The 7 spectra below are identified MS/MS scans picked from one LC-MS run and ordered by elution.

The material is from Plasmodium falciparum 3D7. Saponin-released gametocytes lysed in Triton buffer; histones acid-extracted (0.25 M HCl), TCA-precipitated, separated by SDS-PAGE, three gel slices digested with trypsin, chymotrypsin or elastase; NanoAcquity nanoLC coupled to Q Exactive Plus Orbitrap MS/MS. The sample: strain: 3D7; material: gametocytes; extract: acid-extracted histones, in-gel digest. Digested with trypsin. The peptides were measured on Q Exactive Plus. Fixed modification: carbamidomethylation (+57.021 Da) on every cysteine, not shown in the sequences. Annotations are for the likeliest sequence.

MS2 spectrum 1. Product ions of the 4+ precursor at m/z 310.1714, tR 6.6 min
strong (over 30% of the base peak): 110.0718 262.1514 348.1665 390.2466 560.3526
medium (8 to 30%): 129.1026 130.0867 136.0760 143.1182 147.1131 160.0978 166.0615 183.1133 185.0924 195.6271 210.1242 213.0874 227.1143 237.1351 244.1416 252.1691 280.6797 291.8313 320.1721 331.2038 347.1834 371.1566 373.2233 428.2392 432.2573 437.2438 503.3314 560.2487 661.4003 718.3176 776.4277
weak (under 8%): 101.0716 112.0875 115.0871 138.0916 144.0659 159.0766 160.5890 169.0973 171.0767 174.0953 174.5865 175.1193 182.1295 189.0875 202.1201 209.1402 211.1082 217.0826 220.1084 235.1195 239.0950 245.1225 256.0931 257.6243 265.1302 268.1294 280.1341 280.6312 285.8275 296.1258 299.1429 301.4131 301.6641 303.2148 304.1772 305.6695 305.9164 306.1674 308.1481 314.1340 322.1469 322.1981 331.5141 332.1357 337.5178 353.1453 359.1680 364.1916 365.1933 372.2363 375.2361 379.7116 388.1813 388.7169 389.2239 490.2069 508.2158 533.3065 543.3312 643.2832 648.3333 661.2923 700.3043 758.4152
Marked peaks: 147.1131 [y(1)], 303.2148 [y(2)], 390.2466 [y(3)], 195.6271 [y(3)++], 503.3314 [y(4)], 252.1691 [y(4)++], 560.3526 [y(5)], 280.6797 [y(5)++], 661.4003 [y(6)], 331.2038 [y(6)++], 776.4277 [y(7)], 388.7169 [y(7)++], 437.2438 [y(8)++], 291.8313 [y(8)+++], 337.5178 [y(9)+++], 365.1933 [b(3)], 129.1026 [y(1)-H2O], 130.0867 [y(1)-NH3], 372.2363 [y(3)-H2O], 373.2233 [y(3)-NH3], 543.3312 [y(5)-NH3], 322.1981 [y(6)-H2O++], 758.4152 [y(7)-H2O], 379.7116 [y(7)-H2O++], 428.2392 [y(8)-H2O++], 210.1242 [b(2)-H2O], 211.1082 [b(2)-NH3], 347.1834 [b(3)-H2O], 348.1665 [b(3)-NH3], 174.0953 [b(3)-H2O++], 174.5865 [b(3)-NH3++], 560.2487 [b(5)-NH3], 280.1341 [b(5)-H2O++], 661.2923 [b(6)-NH3], 718.3176 [b(7)-NH3], 359.1680 [b(7)-H2O++], 101.0716 [a(1)], 305.6695 [precursor-H2O++++], 305.9164 [precursor-NH3++++], 159.0766 [int. TG], 185.0924 [int. PD-CO], 189.0875 [int. DT-CO], 209.1402 [int. VH-CO], 213.0874 [int. PD], 217.0826 [int. DT], 235.1195 [int. HP], 237.1351 [int. VH], 244.1416 [int. SR], 296.1258 [int. PDT-H2O], 314.1340 [int. PDT], 371.1566 [int. PDTG], 110.0718 [immonium H], 112.0875 [immonium R-NH3], 306.1674 [precursor-NH3++++ iso1]
ID: QVHPDTGISRK
Confidence: 0.99

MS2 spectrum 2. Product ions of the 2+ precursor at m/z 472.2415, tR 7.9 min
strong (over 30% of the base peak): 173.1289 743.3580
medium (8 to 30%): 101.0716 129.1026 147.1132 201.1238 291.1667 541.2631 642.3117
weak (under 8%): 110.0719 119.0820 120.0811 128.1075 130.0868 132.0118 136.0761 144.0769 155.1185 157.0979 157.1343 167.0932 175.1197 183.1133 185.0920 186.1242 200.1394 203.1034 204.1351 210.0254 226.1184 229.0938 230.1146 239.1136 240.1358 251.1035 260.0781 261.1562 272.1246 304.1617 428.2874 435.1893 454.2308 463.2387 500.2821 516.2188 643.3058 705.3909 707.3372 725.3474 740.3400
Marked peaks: 147.1132 [y(1)], 204.1351 [y(2)], 291.1667 [y(3)], 454.2308 [y(4)], 541.2631 [y(5)], 642.3117 [y(6)], 743.3580 [y(7)], 201.1238 [b(2)], 129.1026 [y(1)-H2O], 130.0868 [y(1)-NH3], 186.1242 [y(2)-H2O], 725.3474 [y(7)-H2O], 183.1133 [b(2)-H2O], 173.1289 [a(2)], 463.2387 [precursor-H2O++], 185.0920 [int. TT-H2O], 203.1034 [int. TT], 251.1035 [int. SY], 136.0761 [immonium Y]
ID: TVTTSYSGK
Confidence: 0.99

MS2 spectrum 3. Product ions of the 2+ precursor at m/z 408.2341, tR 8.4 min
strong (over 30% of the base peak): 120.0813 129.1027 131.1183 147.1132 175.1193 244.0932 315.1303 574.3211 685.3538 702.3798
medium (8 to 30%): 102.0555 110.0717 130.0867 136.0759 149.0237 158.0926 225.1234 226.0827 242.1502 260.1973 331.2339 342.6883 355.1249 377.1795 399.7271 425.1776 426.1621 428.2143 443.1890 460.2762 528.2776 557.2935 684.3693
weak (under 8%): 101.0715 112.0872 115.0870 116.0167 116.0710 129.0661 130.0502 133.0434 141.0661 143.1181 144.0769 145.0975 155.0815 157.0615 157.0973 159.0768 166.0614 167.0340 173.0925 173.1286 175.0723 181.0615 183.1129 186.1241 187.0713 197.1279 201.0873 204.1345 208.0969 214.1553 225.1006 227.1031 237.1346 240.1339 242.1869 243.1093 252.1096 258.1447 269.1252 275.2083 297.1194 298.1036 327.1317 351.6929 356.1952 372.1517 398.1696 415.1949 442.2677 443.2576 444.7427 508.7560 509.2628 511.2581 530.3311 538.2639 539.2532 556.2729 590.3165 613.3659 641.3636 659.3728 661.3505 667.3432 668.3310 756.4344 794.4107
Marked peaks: 147.1132 [y(1)], 260.1973 [y(2)], 331.2339 [y(3)], 460.2762 [y(4)], 574.3211 [y(5)], 702.3798 [y(6)], 351.6929 [y(6)++], 242.1502 [b(2)], 356.1952 [b(3)], 556.2729 [b(5)], 129.1027 [y(1)-H2O], 130.0867 [y(1)-NH3], 242.1869 [y(2)-H2O], 442.2677 [y(4)-H2O], 557.2935 [y(5)-NH3], 684.3693 [y(6)-H2O], 685.3538 [y(6)-NH3], 342.6883 [y(6)-H2O++], 225.1234 [b(2)-NH3], 538.2639 [b(5)-H2O], 214.1553 [a(2)], 528.2776 [a(5)], 173.0925 [int. EA-CO], 201.0873 [int. EA], 226.0827 [int. NE-H2O], 243.1093 [int. QN], 244.0932 [int. NE], 297.1194 [int. NEA-H2O], 315.1303 [int. NEA], 372.1517 [int. QNE], 428.2143 [int. NEAL], 443.1890 [int. QNEA], 101.0715 [immonium Q], 102.0555 [immonium E]
ID: IQNEALK
Confidence: 0.99

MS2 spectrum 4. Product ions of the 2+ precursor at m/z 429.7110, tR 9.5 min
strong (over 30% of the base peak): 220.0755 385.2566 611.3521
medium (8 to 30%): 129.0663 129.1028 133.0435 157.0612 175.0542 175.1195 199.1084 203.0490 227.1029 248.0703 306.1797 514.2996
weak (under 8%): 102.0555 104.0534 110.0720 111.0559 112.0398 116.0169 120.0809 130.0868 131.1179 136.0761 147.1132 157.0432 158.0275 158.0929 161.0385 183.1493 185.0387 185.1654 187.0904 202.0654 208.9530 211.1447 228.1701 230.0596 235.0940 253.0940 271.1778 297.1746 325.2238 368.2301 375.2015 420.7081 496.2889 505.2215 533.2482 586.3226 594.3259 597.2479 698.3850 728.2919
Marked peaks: 175.1195 [y(1)], 385.2566 [y(3)], 514.2996 [y(4)], 611.3521 [y(5)], 306.1797 [y(5)++], 698.3850 [y(6)], 248.0703 [b(2)], 158.0929 [y(1)-NH3], 271.1778 [y(2)-NH3], 368.2301 [y(3)-NH3], 496.2889 [y(4)-H2O], 594.3259 [y(5)-NH3], 297.1746 [y(5)-H2O++], 230.0596 [b(2)-H2O], 133.0435 [a(1)], 220.0755 [a(2)], 420.7081 [precursor-H2O++], 183.1493 [int. PL-CO], 199.1084 [int. PE-CO], 211.1447 [int. PL], 227.1029 [int. PE], 102.0555 [immonium E]
ID: CSPEPLR
Confidence: 0.99

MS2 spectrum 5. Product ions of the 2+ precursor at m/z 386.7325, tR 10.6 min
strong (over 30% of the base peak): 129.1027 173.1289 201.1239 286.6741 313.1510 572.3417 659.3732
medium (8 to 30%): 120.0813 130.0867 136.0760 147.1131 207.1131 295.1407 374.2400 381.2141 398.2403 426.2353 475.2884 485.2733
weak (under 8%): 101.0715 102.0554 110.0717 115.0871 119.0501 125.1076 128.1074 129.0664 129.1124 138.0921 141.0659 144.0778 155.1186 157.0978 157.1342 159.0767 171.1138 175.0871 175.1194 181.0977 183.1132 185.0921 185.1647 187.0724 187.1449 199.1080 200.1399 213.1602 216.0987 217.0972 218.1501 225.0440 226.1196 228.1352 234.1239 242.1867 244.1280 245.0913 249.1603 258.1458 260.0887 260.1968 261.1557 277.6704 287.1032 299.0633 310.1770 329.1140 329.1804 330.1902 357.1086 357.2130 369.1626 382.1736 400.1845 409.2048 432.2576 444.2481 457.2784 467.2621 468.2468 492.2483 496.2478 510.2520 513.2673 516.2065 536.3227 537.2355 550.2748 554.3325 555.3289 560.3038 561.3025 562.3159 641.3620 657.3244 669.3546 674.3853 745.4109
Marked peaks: 147.1131 [y(1)], 260.1968 [y(2)], 374.2400 [y(3)], 475.2884 [y(4)], 572.3417 [y(5)], 286.6741 [y(5)++], 659.3732 [y(6)], 330.1902 [y(6)++], 201.1239 [b(2)], 513.2673 [b(5)], 129.1027 [y(1)-H2O], 130.0867 [y(1)-NH3], 242.1867 [y(2)-H2O], 357.2130 [y(3)-NH3], 457.2784 [y(4)-H2O], 554.3325 [y(5)-H2O], 277.6704 [y(5)-H2O++], 641.3620 [y(6)-H2O], 183.1132 [b(2)-H2O], 381.2141 [b(4)-H2O], 173.1289 [a(2)], 485.2733 [a(5)], 157.0978 [int. SP-CO], 171.1138 [int. PT-CO], 181.0977 [int. PT-H2O], 185.0921 [int. SP], 199.1080 [int. PT], 200.1399 [int. NI-CO], 216.0987 [int. TN], 228.1352 [int. NI], 295.1407 [int. PTN-H2O], 313.1510 [int. PTN], 329.1804 [int. TNI], 400.1845 [int. SPTN], 426.2353 [int. PTNI]
ID: ISPTNIK
Confidence: 0.99

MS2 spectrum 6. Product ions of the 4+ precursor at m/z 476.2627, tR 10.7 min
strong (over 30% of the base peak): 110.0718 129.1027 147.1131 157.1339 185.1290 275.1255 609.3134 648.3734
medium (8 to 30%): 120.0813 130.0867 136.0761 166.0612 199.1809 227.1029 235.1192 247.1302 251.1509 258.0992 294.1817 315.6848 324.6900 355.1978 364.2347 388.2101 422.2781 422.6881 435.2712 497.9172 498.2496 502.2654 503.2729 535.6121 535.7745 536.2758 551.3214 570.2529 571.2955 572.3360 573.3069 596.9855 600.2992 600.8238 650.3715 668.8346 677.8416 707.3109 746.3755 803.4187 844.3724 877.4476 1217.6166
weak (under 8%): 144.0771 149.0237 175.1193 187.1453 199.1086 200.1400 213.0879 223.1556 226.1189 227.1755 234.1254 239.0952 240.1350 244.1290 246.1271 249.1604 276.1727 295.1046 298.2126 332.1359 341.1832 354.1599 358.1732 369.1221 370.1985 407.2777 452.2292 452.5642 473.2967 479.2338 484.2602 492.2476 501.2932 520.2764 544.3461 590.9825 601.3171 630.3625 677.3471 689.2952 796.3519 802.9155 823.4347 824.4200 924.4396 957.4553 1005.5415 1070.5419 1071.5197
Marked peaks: 147.1131 [y(1)], 294.1817 [y(2)], 422.2781 [y(3)], 551.3214 [y(4)], 648.3734 [y(5)], 324.6900 [y(5)++], 877.4476 [y(8)], 1005.5415 [y(9)], 503.2729 [y(9)++], 1217.6166 [y(11)], 609.3134 [y(11)++], 677.8416 [y(12)++], 452.2292 [y(12)+++], 746.3755 [y(13)++], 497.9172 [y(13)+++], 802.9155 [y(14)++], 535.6121 [y(14)+++], 573.3069 [y(15)+++], 596.9855 [y(16)+++], 185.1290 [b(2)], 298.2126 [b(3)], 129.1027 [y(1)-H2O], 130.0867 [y(1)-NH3], 276.1727 [y(2)-H2O], 630.3625 [y(5)-H2O], 315.6848 [y(5)-H2O++], 668.8346 [y(12)-H2O++], 157.1339 [a(2)], 199.1086 [int. PE-CO], 199.1809 [int. II-CO], 213.0879 [int. PD], 223.1556 [int. IH-CO], 227.1029 [int. PE], 227.1755 [int. II], 235.1192 [int. HP], 244.1290 [int. DK], 247.1302 [int. HH-CO], 251.1509 [int. IH], 275.1255 [int. HH], 341.1832 [int. PDK], 355.1978 [int. PEK], 358.1732 [int. DKGG], 364.2347 [int. IIH], 388.2101 [int. IHH], 435.2712 [int. AIIH], 501.2932 [int. IIHH], 502.2654 [int. PEKF], 570.2529 [int. PDKGGD], 110.0718 [immonium H], 120.0813 [immonium F], 452.5642 [y(12)+++ iso1], 498.2496 [y(13)+++ iso1], 803.4187 [y(14)++ iso1]
ID: LAIIHHPDKGGDPEKFK
Confidence: 0.99

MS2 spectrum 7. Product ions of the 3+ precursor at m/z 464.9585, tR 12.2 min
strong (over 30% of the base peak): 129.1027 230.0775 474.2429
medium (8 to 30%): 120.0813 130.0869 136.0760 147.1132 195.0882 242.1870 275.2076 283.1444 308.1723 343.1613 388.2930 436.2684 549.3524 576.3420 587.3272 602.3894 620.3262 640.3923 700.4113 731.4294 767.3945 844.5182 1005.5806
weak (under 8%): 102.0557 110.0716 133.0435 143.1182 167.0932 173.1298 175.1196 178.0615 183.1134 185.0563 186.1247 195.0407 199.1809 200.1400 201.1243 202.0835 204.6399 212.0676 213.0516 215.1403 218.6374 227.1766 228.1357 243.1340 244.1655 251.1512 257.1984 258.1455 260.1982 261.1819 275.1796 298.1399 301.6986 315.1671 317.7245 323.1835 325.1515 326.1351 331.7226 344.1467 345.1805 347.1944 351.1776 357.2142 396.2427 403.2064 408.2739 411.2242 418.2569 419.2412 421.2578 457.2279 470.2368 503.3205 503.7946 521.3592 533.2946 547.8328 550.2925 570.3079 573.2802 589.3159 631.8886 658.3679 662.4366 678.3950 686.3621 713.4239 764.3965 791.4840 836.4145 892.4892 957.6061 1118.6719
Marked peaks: 147.1132 [y(1)], 275.2076 [y(2)], 388.2930 [y(3)], 503.3205 [y(4)], 602.3894 [y(5)], 301.6986 [y(5)++], 731.4294 [y(6)], 844.5182 [y(7)], 957.6061 [y(8)], 547.8328 [y(9)++], 576.3420 [y(10)++], 640.3923 [y(11)++], 242.1870 [b(2)], 436.2684 [b(4)], 218.6374 [b(4)++], 549.3524 [b(5)], 275.1796 [b(5)++], 662.4366 [b(6)], 331.7226 [b(6)++], 791.4840 [b(7)], 396.2427 [b(7)++], 1005.5806 [b(9)], 129.1027 [y(1)-H2O], 130.0869 [y(1)-NH3], 257.1984 [y(2)-H2O], 713.4239 [y(6)-H2O], 357.2142 [y(6)-H2O++], 418.2569 [b(4)-H2O], 419.2412 [b(4)-NH3], 408.2739 [a(4)], 521.3592 [a(5)], 308.1723 [int. GHI], 323.1835 [int. KGH], 326.1351 [int. EVD-H2O], 344.1467 [int. EVD], 421.2578 [int. GHIL], 457.2279 [int. LEVD], 102.0557 [immonium E], 110.0716 [immonium H]
ID: LKGHILEVDIKK
Confidence: 0.99
Apparently also in the isolation window: YFSSVAEK (2+, m/z 465.73): 347.1944 [y(3)], 533.2946 [y(5)], 620.3262 [y(6)], 767.3945 [y(7)]